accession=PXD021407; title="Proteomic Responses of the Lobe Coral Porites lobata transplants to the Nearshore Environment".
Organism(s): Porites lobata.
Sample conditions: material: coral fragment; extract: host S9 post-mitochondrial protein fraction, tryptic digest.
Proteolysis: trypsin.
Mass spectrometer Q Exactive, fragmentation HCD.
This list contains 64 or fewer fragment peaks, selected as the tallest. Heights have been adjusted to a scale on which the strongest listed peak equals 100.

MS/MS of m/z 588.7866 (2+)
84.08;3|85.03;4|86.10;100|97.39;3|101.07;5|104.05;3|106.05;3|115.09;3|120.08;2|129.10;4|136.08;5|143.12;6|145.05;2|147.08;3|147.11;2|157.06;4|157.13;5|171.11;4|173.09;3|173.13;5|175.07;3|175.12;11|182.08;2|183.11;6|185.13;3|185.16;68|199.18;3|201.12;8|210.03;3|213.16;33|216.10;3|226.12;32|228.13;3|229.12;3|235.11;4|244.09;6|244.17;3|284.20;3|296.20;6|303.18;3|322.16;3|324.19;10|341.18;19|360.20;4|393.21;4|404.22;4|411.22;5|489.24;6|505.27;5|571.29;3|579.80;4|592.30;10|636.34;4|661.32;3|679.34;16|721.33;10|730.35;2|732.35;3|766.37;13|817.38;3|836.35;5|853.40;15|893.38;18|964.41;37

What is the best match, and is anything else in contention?
VLAGDMTEANR (0.99)

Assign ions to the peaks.
| m/z | ion |
|---|---|
| 86.10 | imm. L/I |
| 104.05 | imm. M |
| 157.13 | internal-LA-CO |
| 175.12 | y1 |
| 185.13 | internal-LA |
| 185.16 | a2 |
| 213.16 | b2 |
| 244.09 | internal-AGD |
| 284.20 | b3 |
| 360.20 | y3 |
| 489.24 | y4 |
| 721.33 | y6 |
| 817.38 | b8 |
| 836.35 | y7 |
| 893.38 | y8 |
| 964.41 | y9 |

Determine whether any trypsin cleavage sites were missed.
Count: 0.

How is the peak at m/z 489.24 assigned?
The annotation at m/z 489.24 is y4, which stands for the last 4 residues (EANR), charge 1+.

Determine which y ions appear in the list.
y1, y3, y4, y6, y7, y8 and y9.